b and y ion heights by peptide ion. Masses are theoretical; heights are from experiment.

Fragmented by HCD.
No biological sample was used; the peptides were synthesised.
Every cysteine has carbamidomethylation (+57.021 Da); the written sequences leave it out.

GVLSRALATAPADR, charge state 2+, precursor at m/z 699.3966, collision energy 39
175.119 = 100 y1+
701.358 = 26 y7+
885.479 = 23 y9+
1223.674 = 20 b13+
458.236 = 19 y4+
940.557 = 19 b10+
814.442 = 16 y8+
630.321 = 15 y6+
157.097 = 12 b2+
513.314 = 11 b5+
529.273 = 11 y5+
869.520 = 10 b9+
270.181 = 9 b3+
768.473 = 7 b8+
357.213 = 5 b4+
1241.696 = 5 y12+
697.436 = 4 b7+
584.352 = 4 b6+
290.146 = 4 y2+
564.810 = 4 y11++
621.352 = 3 y12++
521.294 = 3 y10++
1108.647 = 2 b12+
361.183 = 1 y3+
1037.610 = 1 b11+
435.264 = 1 b9++

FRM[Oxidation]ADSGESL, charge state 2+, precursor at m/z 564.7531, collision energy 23
910.372 = 100 b8+
219.134 = 77 y2+
499.206 = 52 b9++
997.404 = 26 b9+
455.690 = 25 b8++
132.102 = 15 y1+
637.276 = 13 b5+
781.330 = 12 b7+
724.308 = 10 b6+
522.249 = 4 b4+
492.230 = 3 y5+
391.169 = 2 b7++
348.177 = 2 y3+
304.177 = 2 b2+
607.257 = 1 y6+
451.212 = 1 b3+
825.329 = 1 y8+
405.198 = 1 y4+
362.658 = 1 b6++

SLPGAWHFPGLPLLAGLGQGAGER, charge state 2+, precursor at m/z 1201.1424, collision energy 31
1505.844 = 100 y16+
1101.084 = 37 y22++
1238.685 = 34 y13+
896.441 = 29 b8+
1652.912 = 28 y17+
749.373 = 19 b7+
1789.971 = 9 y18+
895.489 = 8 y18++
844.427 = 7 y9+
1163.600 = 7 b11+
915.464 = 7 y10+
1408.791 = 6 y15+
1028.548 = 5 y11+
674.322 = 4 y7+
988.529 = 4 y19++
612.314 = 4 b6+
426.235 = 3 b5+
175.119 = 3 y1+
1351.769 = 3 y14+
489.242 = 3 y5+
826.960 = 3 y17++
753.425 = 2 y16++
1050.516 = 2 b10+
201.123 = 2 b2+
617.300 = 2 y6+
1024.047 = 1 y20++
361.183 = 1 y3+

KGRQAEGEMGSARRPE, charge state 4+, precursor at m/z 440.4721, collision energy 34
544.262 = 100 y15+++
545.259 = 38 y10++
452.227 = 27 y8++
386.707 = 10 y7++
609.780 = 7 y11++
428.717 = 5 b8++
516.748 = 5 y9++
245.113 = 5 y2+
525.255 = 4 y14+++
645.299 = 3 y12++
335.685 = 2 b6++
709.328 = 2 y13++
401.214 = 2 y3+
494.237 = 1 b9++
314.680 = 1 y5++
271.164 = 1 b5++
235.645 = 1 b4++
358.196 = 1 y6++
148.060 = 1 y1+
171.616 = 1 b3++
364.196 = 1 b7++
601.783 = 1 b12++
522.748 = 1 b10++
453.558 = 1 b13+++
342.225 = 1 b3+
301.820 = 1 y8+++
505.592 = 1 b14+++
279.161 = 1 y4++
727.385 = 1 b7+
566.264 = 1 b11++
470.283 = 1 b4+
186.124 = 1 b2+
856.427 = 1 b8+
363.842 = 1 y10+++

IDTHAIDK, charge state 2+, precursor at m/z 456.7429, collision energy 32
799.394 = 100 y7+
538.262 = 70 b5+
342.687 = 69 y6++
684.367 = 61 y6+
446.261 = 60 y4+
400.201 = 51 y7++
229.118 = 45 b2+
147.113 = 38 y1+
583.320 = 36 y5+
262.140 = 36 y2+
292.164 = 23 y5++
375.224 = 19 y3+
766.373 = 13 b7+
467.225 = 9 b4+
651.346 = 7 b6+
330.166 = 3 b3+
383.690 = 1 b7++
269.635 = 1 b5++